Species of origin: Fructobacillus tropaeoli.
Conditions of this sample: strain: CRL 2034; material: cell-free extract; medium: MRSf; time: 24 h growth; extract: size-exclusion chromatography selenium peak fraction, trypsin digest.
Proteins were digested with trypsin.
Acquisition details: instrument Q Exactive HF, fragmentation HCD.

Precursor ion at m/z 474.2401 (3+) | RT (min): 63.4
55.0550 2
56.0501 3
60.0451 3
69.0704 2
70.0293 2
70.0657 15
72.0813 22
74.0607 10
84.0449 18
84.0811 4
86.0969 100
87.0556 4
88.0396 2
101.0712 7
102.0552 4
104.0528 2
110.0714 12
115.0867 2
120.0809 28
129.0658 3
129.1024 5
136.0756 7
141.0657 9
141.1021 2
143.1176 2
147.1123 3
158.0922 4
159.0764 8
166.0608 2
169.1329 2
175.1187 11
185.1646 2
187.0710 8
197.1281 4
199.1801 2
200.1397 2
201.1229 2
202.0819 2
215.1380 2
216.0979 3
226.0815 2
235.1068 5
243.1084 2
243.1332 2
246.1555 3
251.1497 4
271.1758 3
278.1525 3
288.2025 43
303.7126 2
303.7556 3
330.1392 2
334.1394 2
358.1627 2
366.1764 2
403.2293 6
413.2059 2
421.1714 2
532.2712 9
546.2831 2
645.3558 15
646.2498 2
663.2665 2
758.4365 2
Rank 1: ADFSNQLLEDLR (very strong, 99%)
Formula: C61H97N17O22; Calculated monoisotopic mass: 1419.6994 Da; Protein match: Small ribosomal subunit protein uS3 (rpsC, A0A3F3H220); Residues: 27-38; Protein's organism: Fructobacillus tropaeoli; Residues the ladder does not order: A1-D2, N5-Q6
What each peak is: [(86.0969, "imm. L/I"), (288.2025, "y2"), (120.0809, "imm. F"), (84.0449, "imm. E-18"), (645.3558, "y5"), (175.1187, "y1"), (532.2712, "y4"), (159.0764, "a2"), (187.0710, "b2"), (101.0712, "imm. Q"), (403.2293, "y3"), (235.1068, "int. FS"), (102.0552, "imm. E"), (87.0556, "imm. N"), (158.0922, "y1-17"), (60.0451, "imm. S"), (271.1758, "y2-17"), (421.1714, "b4"), (334.1394, "b3"), (243.1084, "int. NQ"), (215.1380, "int. LE-28"), (663.2665, "b6"), (758.4365, "y6"), (202.0819, "int. SN"), (646.2498, "b6-17"), (243.1332, "int. LE"), (88.0396, "imm. D"), (358.1627, "int. LED"), (330.1392, "int. SNQ")]